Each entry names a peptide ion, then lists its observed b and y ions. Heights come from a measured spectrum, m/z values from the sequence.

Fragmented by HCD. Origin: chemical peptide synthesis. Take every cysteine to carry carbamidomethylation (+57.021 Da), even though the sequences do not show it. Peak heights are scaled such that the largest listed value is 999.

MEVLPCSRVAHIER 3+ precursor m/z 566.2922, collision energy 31
175.1190	59	y1
261.0904	403	b2
304.1616	5	y2
360.1588	190	b3
417.2456	5	y3
473.2428	14	b4
484.2752	13	y8++
536.7675	3	b9++
554.3045	18	y4
564.2905	24	y9++
612.8170	999	y10++
625.3416	8	y5
640.8156	3	b11++
669.3589	476	y11++
697.3576	3	b12++
718.8932	928	y12++
724.4100	10	y6
783.4145	385	y13++

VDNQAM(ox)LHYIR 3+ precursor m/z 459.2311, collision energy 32
175.1190	501	y1
215.1026	444	b2
288.2030	325	y2
294.6663	208	y4++
329.1456	49	b3
351.2083	129	y5++
424.7260	288	y6++
451.2664	884	y3
460.2446	407	y7++
524.2739	147	y8++
581.2953	321	y9++
588.3253	999	y4
638.8088	402	y10++
701.4093	620	y5
848.4447	334	y6
919.4818	489	y7
925.4196	27	b8
1047.5404	61	y8

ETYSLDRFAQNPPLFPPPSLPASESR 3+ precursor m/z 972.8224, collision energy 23
175.1190	22	y1
262.1510	13	y2
472.2458	13	y9++
520.7722	128	y10++
569.2986	999	y11++
606.2882	16	b10++
642.8328	92	y12++
646.3155	65	y6
663.3097	88	b11++
711.8361	90	b12++
747.9012	22	y14++
760.3624	61	b13++
796.4276	260	y15++
816.9045	96	b14++
853.4490	27	y16++
865.4050	35	b7
890.4387	191	b15++
938.9650	32	b16++
943.4843	66	y9
1012.4734	18	b8
1040.5371	158	y10
1083.5105	36	b9
1137.5898	563	y11
1211.5691	48	b10
1284.6583	65	y12
1325.6121	241	b11
1494.7952	35	y14
1632.8016	31	b14
1779.8701	95	b15

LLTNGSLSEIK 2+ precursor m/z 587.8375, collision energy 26
147.1128	174	y1
227.1754	375	b2
260.1969	133	y2
328.2231	65	b3
474.7535	134	y9++
476.2715	67	y4
589.3555	34	y5
676.3876	70	y6
733.4091	223	y7
847.4520	256	y8
948.4996	999	y9
1061.5837	70	y10

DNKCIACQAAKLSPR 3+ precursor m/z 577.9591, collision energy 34
175.1190	442	y1
230.0771	133	b2
272.1717	257	y2
300.6950	149	y5++
336.2136	102	y6++
351.6656	26	b6++
358.1721	133	b3
359.2037	561	y3
371.7321	110	y7++
431.6809	58	b7++
435.7614	70	y8++
472.2878	864	y4
495.7102	34	b8++
515.7767	399	y9++
518.2028	200	b4
531.2288	23	b9++
551.2953	999	y10++
600.3828	579	y5
607.8373	687	y11++
631.2868	90	b5
671.4199	683	y6
687.8527	995	y12++
702.3239	96	b6
742.4570	502	y7
751.9001	239	y13++
862.3546	33	b7
870.5156	218	y8
1030.5463	137	y9
1101.5834	207	y10
1214.6674	20	y11

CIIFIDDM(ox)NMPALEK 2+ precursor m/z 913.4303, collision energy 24
147.1128	95	y1
274.1220	999	b2
276.1554	199	y2
387.2061	736	b3
389.2395	86	y3
460.2766	21	y4
534.2745	531	b4
557.3293	784	y5
646.7967	20	y11++
647.3585	199	b5
688.3698	83	y6
720.3309	98	y12++
762.3855	29	b6
776.8729	119	y13++
802.4128	91	y7
877.4124	42	b7
949.4482	136	y8
1024.4479	26	b8
1064.4751	176	y9
1138.4907	39	b9
1179.5021	986	y10
1269.5312	164	b10
1292.5861	470	y11
1439.6545	517	y12
1550.7052	25	b13
1552.7385	179	y13

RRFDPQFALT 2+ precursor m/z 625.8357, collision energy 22
120.0655	11	y1
233.1496	11	y2
313.2095	20	b2
400.7117	11	b6++
451.2551	8	y4
474.2459	24	b7++
509.7645	68	b8++
566.3065	216	b9++
575.3049	999	b4
676.3665	801	y6

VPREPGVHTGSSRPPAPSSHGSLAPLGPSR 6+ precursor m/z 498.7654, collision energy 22
175.1190	18	y1
180.1055	191	y3++
197.1284	6	b2
208.6162	160	y4++
241.6397	36	b4++
262.1510	41	y2
265.1583	10	y5++
291.4961	7	b8+++
313.6847	999	y6++
325.1786	21	b9+++
344.1858	12	b10+++
349.2032	124	y7++
359.2037	353	y3
416.2252	923	y4
436.7405	65	b8++
454.2408	23	b13+++
487.2643	25	b9++
515.7751	8	b10++
529.3093	211	y5
542.6218	8	b16+++
559.2911	54	b11++
603.9833	12	b18+++
626.3621	755	y6
632.9940	13	b19+++
633.3335	28	y13++
653.3449	14	y20+++
672.3521	27	y21+++
678.6803	14	b20+++
697.3992	80	y7
706.0347	23	y22+++
726.6981	26	b22+++
735.4148	12	b7
788.0719	38	b24+++
810.4832	26	y8